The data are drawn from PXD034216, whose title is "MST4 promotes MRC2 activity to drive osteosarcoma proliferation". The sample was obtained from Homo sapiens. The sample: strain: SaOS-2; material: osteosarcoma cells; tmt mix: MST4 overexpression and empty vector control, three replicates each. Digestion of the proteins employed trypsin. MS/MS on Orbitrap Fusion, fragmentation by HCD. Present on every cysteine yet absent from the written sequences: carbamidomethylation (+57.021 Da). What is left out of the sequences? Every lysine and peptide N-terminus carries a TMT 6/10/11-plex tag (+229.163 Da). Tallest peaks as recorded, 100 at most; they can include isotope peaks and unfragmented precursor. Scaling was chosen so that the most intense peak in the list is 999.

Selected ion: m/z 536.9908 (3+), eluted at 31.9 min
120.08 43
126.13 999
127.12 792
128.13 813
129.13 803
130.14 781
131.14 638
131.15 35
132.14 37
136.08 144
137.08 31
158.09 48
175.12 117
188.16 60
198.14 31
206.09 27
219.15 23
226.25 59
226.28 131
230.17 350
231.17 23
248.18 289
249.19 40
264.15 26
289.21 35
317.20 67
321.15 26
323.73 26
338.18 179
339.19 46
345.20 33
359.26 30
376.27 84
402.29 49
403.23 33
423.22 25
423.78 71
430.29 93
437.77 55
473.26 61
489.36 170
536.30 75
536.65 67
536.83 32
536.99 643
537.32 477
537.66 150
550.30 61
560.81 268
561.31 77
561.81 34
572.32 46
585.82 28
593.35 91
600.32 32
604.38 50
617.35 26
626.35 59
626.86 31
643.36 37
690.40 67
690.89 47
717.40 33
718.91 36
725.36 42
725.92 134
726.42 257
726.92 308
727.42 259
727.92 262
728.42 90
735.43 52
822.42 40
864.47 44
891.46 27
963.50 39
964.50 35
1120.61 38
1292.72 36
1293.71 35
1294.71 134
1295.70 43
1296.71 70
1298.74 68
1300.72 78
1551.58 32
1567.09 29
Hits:
- SKAEMDLK: firm
Mods: only the fixed ones | Matched intensity: 63% | Bond coverage: 6 of 7 | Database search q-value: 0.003 | Neutral mass: 1607.951 Da
Peak labels: y1 (376.27), y2 (489.36), y3 (604.38), y4 (735.43), y5 (864.47), b1 (317.20), b4^2+ (437.77), b6 (1120.61), b6^2+ (560.81), b7^2+ (617.35), a1 (289.21), precursor^3+ (536.99), whole tag (230.17), reporter (126.13), reporter (127.12), reporter (128.13), reporter (129.13), reporter (130.14), reporter (131.14), reporter (131.15), reporter isotope (132.14), whole tag isotope (231.17), precursor^3+ isotope (537.32), precursor^3+ 2nd isotope (537.66), b6^2+ isotope (561.31), b6^2+ 2nd isotope (561.81)